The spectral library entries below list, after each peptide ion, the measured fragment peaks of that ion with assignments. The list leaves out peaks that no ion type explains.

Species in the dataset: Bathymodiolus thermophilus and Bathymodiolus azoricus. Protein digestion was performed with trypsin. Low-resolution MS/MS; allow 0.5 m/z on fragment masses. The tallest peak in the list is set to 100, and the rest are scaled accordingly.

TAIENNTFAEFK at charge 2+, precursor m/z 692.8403
286.28[6] = b_3
294.18[14] = y_2
415.36[7] = b_4
423.40[15] = y_3
494.24[21] = y_4
529.25[6] = b_5
606.99[100] = y_10 2+
641.38[20] = y_5
684.07[69] = parent-H2O 2+
742.34[10] = y_6
744.30[7] = b_7
856.41[21] = y_7
857.44[8] = y_7 iso1
962.41[8] = b_9
970.42[39] = y_8
971.46[25] = y_8 iso1
1091.52[11] = b_10
1092.51[9] = b_10 iso1
1099.47[51] = y_9
1100.48[36] = y_9 iso1
1212.61[13] = y_10
1213.55[10] = y_10 iso1
Estimated confidence: confident

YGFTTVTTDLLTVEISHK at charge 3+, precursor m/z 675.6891
221.18[5] = b_2
368.35[11] = b_3
469.28[7] = b_4
484.41[7] = y_4
613.39[5] = y_5
628.58[11] = y_11 2+
651.45[11] = b_6-H2O
652.47[5] = b_6-H2O iso1
657.29[9] = b_12 2+
728.39[31] = y_13 2+
779.20[77] = y_14 2+
813.41[9] = y_7
829.62[100] = y_15 2+
894.12[10] = y_16-H2O 2+
903.18[46] = y_16 2+
926.69[4] = y_8
931.27[29] = b_17-H2O 2+
Estimated confidence: confident

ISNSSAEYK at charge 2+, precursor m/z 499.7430
173.23[5] = a_2
201.19[30] = b_2
297.21[5] = b_3-H2O
310.38[14] = y_2
399.79[4] = y_7 2+
402.40[11] = b_4
403.45[4] = b_4 iso1
439.36[9] = y_3
443.30[28] = y_8 2+
489.39[10] = b_5
490.99[89] = parent-H2O 2+
542.35[9] = b_6-H2O
597.45[21] = y_5
598.37[8] = y_5 iso1
672.43[5] = b_7-NH3
684.43[27] = y_6
685.44[14] = y_6 iso1
798.47[100] = y_7
799.39[36] = y_7 iso1
885.41[31] = y_8
Estimated confidence: confident